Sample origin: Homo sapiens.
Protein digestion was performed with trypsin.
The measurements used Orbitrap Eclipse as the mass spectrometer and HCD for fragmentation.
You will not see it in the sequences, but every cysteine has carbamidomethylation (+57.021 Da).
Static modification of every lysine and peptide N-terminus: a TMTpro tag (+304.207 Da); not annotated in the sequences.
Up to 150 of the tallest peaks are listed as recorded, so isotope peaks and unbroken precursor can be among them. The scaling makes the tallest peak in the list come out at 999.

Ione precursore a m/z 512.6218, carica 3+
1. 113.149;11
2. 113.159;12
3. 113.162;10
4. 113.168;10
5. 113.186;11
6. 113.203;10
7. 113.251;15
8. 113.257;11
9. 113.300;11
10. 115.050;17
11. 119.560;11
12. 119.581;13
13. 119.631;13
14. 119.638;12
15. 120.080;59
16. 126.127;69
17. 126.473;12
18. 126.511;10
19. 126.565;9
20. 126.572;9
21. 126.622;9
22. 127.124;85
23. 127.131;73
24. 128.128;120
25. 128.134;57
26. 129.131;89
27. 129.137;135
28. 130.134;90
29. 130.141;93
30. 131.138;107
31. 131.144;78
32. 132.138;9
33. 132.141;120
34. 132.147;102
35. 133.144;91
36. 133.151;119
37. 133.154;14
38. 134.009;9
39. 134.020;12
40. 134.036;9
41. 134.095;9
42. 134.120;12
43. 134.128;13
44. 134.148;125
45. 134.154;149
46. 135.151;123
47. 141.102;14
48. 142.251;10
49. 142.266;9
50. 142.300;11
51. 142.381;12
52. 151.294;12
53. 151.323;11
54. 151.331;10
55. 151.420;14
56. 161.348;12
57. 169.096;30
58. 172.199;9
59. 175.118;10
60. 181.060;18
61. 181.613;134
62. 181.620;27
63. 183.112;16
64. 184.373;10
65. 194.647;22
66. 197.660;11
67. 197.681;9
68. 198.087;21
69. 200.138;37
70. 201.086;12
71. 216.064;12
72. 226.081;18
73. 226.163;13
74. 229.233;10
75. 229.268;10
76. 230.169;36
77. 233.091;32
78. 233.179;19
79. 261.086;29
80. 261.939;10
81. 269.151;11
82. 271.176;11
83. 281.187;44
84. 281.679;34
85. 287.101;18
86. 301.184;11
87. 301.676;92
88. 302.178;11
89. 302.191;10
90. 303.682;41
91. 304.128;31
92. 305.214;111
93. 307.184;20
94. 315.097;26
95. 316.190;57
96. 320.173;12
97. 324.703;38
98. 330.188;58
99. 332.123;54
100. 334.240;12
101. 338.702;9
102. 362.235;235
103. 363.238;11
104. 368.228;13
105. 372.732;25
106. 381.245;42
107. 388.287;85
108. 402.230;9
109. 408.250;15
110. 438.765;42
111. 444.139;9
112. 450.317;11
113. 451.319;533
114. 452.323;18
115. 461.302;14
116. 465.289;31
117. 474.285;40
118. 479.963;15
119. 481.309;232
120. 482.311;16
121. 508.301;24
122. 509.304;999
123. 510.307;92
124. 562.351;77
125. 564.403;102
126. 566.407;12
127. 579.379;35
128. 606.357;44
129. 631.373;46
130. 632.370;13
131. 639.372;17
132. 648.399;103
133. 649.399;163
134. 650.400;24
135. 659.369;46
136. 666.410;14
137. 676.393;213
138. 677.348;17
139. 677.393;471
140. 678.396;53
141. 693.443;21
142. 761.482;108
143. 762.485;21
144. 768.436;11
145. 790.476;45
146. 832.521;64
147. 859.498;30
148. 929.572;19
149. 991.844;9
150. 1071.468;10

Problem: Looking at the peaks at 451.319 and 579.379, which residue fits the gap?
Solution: The match is glutamine (Q): gap 128.060, residue mass 128.059.

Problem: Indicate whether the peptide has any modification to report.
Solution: Yes (phosphorylation on S6).

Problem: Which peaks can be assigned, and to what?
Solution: y1 +K 451.319 | y1²⁺ 226.163 | y2 +Q 579.379 | b1 +G 362.235 | b2 +F 509.304 | b3 +P 606.357 | b4 +A 677.393 | b5 +L 790.476 | y2-NH3 562.351 | y2-NH3²⁺ 281.679 | y3-H3PO4 648.399 | y3-H3PO4²⁺ 324.703 | y4-H3PO4 761.482 | y4-H3PO4²⁺ 381.245 | y5-H3PO4 832.521 | y6-H3PO4 929.572 | y6-H3PO4²⁺ 465.289 | b6-H3PO4 859.498 | a1 334.240 | a2 481.309 | a4 649.399 | a5 762.485 | precursor-H3PO4³⁺ 479.963 | internal PA-CO 141.102 | internal PA 169.096 | immonium F 120.080 | cleaved tag 305.214 | tag reporter 126.127 | tag reporter 127.124 | tag reporter 127.131 | tag reporter 128.128 | tag reporter 128.134 | tag reporter 129.131 | tag reporter 129.137 | tag reporter 130.134 | tag reporter 130.141 | tag reporter 131.138 | tag reporter 131.144 | tag reporter 132.138 | tag reporter 132.141 | tag reporter 132.147 | tag reporter 133.144 | tag reporter 133.151 | tag reporter 133.154 | tag reporter 134.148 | tag reporter 134.154 | tag reporter 135.151 | b1 13C 363.238 | y1 13C 452.323 | a2 13C 482.311 | b2 13C 510.307 | a4 13C 650.400 | b4 13C 678.396

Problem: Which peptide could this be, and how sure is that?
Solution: GFPALS[Phospho]QK
Confidence in the match: 99%
Runners-up: none